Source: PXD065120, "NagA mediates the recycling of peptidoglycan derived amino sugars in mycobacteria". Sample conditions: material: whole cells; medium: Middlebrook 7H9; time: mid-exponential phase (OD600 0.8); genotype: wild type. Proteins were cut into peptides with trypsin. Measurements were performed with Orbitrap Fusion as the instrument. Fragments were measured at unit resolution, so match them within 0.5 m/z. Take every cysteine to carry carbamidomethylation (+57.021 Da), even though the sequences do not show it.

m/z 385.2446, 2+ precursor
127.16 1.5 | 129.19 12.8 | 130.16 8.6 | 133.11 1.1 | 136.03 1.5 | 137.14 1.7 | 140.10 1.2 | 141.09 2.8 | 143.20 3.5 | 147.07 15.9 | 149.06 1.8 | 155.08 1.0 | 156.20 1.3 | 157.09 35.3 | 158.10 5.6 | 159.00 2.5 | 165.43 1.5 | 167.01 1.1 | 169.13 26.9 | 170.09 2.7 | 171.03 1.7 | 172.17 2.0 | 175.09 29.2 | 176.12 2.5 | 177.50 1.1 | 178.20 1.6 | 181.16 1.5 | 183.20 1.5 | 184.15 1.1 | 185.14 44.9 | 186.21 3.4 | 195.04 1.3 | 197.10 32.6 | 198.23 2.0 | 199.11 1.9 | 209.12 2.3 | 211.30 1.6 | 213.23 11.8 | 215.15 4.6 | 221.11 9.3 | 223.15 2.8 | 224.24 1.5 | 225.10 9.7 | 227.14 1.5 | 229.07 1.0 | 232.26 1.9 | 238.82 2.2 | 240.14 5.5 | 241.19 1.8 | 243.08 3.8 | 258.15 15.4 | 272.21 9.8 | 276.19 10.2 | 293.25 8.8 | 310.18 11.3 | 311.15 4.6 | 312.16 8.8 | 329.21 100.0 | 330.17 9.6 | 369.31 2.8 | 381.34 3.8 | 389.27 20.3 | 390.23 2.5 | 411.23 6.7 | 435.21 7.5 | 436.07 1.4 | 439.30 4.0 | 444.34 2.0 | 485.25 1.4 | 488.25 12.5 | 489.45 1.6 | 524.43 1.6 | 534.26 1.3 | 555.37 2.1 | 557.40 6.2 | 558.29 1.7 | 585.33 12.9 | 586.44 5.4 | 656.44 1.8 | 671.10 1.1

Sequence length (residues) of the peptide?
Peptide length = 7 residues.

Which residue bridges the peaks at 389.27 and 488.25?
Gap 98.98: valine (V), residue mass 99.07.

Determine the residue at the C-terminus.
Lysine [K].

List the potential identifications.
1) IAPVLEK, probability 99%

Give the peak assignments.
147.07 [y1], 276.19 [y2], 389.27 [y3], 488.25 [y4], 585.33 [y5], 293.25 [y5^2], 185.14 [b2], 381.34 [b4], 129.19 [y1-H2O], 258.15 [y2-H2O], 157.09 [a2], 390.23 [y3 isotope], 489.45 [y4 isotope], 586.44 [y5 isotope]